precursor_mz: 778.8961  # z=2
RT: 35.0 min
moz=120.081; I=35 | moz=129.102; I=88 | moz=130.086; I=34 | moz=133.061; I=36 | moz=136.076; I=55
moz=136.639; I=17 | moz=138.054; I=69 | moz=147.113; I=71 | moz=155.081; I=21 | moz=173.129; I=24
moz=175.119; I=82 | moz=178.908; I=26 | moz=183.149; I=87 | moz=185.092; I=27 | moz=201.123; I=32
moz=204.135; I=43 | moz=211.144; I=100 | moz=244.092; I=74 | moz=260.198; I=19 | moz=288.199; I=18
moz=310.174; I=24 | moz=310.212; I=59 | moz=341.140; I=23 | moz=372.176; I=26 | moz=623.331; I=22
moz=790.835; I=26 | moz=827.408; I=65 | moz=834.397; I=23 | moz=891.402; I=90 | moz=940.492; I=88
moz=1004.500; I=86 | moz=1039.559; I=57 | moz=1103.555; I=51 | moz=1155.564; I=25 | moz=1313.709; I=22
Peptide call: DQPIVLGNM[Oxidation]VNNAR
Certainty: secure
Theoretical neutral mass: 1555.7777 Da
Cleavages seen: 7 of 13
Measured neutral mass: 1555.778 Da
Order not fixed by the main ion series: D1-Q2, N8-A13
Fragment annotation: y8 = 891.402, y9-CH4SO = 940.492, y9 = 1004.500, y1 = 175.119, b2 = 244.092, y8-CH4SO = 827.408, internal-PIV = 310.212, y10-CH4SO = 1039.559, y10 = 1103.555, b3 = 341.140, y7 = 834.397, y12 = 1313.709

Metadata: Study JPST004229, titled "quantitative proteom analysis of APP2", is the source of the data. The sample under study is from Arabidopsis thaliana. Protein cleavage by trypsin. Run on Orbitrap Exploris 480, fragmented with HCD.